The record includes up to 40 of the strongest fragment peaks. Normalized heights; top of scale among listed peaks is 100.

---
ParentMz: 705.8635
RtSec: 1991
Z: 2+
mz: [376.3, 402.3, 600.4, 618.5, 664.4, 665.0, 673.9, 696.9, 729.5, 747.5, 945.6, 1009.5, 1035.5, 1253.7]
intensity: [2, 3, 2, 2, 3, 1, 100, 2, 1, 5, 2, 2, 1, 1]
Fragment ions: 376.3: y1, 618.5: y3, 747.5: y4, 1009.5: y6, 402.3: b2, 664.4: b4, 1035.5: b7, 600.4: y3-H2O, 729.5: y4-H2O, 696.9: prec-H2O²⁺
Candidate: (+229.16)-GDM(+15.99)DELEK(+229.16) (prob. 0.90)
Modified residues: a TMT 6/10/11-plex tag on the N-terminus, oxidation on M3 and a TMT 6/10/11-plex tag on K8; Chemical formula: C53[13C]8H101N11[15N]2O22S; Calculated mass: 1409.7114 Da; Precursor error: +0.7 ppm; Backbone bonds with an ion: 4 of 7; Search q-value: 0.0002; Protein: Structural maintenance of chromosomes protein 1A (SMC1A, Q14683); Location: 331-338; Neutral mass: 1409.712 Da; Stretches of unproven order: G1-D2, M3-D4, L6-E7

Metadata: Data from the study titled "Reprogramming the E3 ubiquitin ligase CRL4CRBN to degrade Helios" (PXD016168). The sample was prepared from Homo sapiens. Conditions of this sample: run type: fraction series; strain: Jurkat; material: cells; health: T-cell acute lymphoblastic leukemia cell line; time: 4 hours; tmt channels: vehicle (DMSO) x3, ALV1 1 µM, ALV2 1 µM; fraction: 23. The peptides come from proteins digested with trypsin. MS2 spectra: CID, acquired on Orbitrap Fusion Lumos. The fragment scans are low resolution (about ±0.5 m/z).